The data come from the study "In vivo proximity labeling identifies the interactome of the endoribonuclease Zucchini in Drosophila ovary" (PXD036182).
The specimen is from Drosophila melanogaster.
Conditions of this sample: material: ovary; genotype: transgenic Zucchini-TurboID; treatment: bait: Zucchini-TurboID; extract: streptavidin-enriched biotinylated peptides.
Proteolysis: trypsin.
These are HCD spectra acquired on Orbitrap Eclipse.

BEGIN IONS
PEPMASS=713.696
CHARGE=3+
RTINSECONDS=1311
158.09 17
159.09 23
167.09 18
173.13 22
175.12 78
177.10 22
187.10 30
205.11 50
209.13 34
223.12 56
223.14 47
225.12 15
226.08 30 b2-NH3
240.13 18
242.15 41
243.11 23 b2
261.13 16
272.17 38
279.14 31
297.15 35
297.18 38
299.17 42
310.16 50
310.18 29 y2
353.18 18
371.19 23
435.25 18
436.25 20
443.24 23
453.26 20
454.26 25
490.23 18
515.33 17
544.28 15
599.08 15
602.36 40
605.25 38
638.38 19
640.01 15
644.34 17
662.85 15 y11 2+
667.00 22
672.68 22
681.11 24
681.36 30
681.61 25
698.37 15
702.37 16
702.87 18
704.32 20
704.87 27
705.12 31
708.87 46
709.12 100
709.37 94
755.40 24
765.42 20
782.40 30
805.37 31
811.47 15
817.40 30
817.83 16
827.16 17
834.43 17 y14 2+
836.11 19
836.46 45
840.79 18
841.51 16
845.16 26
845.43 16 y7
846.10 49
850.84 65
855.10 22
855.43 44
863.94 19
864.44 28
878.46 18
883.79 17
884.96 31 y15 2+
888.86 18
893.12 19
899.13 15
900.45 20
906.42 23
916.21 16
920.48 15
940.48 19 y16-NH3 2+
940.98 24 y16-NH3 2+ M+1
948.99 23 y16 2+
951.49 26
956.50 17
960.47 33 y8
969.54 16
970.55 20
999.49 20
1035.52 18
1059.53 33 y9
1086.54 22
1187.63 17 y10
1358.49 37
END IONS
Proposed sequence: NQQTTIEHKVDTFTSVYK
Estimated probability: 0.90
Formula: C94H147N25O32 | Matched intensity: 11% | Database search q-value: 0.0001
Probable co-eluting peptide: EAQELGRRAIYHATFRDAYSGGIIR, 4+, precursor 713.37. Ions: 175.12 -> y1; 515.33 -> y5; 602.36 -> y6; 765.42 -> y7; 836.46 -> y8; 951.49 -> y9